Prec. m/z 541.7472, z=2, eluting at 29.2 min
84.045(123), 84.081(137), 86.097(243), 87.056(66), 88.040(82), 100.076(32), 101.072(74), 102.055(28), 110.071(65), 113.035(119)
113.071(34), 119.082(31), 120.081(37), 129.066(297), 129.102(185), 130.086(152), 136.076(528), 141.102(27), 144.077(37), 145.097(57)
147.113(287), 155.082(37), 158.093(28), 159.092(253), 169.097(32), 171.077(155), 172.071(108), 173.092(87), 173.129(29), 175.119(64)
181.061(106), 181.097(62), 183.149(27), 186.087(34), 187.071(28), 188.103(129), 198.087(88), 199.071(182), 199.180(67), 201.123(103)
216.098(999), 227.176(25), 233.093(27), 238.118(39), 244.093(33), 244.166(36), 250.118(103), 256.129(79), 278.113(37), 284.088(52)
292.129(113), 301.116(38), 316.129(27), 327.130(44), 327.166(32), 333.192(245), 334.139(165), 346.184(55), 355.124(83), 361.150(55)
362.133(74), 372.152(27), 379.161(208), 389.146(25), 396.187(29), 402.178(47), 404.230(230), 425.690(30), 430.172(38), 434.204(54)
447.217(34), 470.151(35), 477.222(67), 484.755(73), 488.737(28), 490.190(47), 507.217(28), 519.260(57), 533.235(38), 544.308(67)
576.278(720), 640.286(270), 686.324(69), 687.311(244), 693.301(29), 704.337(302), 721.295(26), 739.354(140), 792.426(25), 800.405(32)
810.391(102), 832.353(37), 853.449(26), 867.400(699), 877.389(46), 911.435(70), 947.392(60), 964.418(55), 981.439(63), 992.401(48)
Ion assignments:
ion	m/z
y1 +K	147.113
y2 +W	333.192
y3 +A	404.230
y4 +D	519.260
y5 +G	576.278
y6 +Q	704.337
y7 +Y	867.400
y7(2+)	434.204
y8 +N	981.439
b2 +TN	216.098
b3 +Y	379.161
b4 +Q	507.217
y1-H2O	129.102
y1-NH3	130.086
y6-H2O	686.324
y6-NH3	687.311
y7-NH3(2+)	425.690
y8-NH3	964.418
b2-H2O	198.087
b2-NH3	199.071
b3-H2O	361.150
b3-NH3	362.133
b4-NH3	490.190
a2	188.103
prec-NH3(2+)	533.235
internal QG-CO	158.093
internal QG	186.087
internal DA	187.071
internal GDA	244.093
internal NY-CO	250.118
internal NY	278.113
internal YQ	292.129
internal QGD	301.116
internal QGDA	372.152
internal GDAW	430.172
imm Q-NH3	84.045
imm K-NH3	84.081
imm N	87.056
imm D	88.040
imm Q	101.072
imm Y	136.076
imm W	159.092
Rank 1: TNYQGDAWK
Probability correct: 0.99
Also possible: none found
Modified residues: none; Calculated mass: 1081.4829 Da; Precursor error: -2.8 ppm; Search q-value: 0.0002; Order not fixed by the main ion series: none

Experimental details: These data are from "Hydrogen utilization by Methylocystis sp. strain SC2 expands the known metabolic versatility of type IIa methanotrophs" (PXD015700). The sample was obtained from Methylocystis hydrogenophila. The sample: strain: SC2; material: cells. Enzymatic digestion was performed using trypsin. Which instrument? Q Exactive.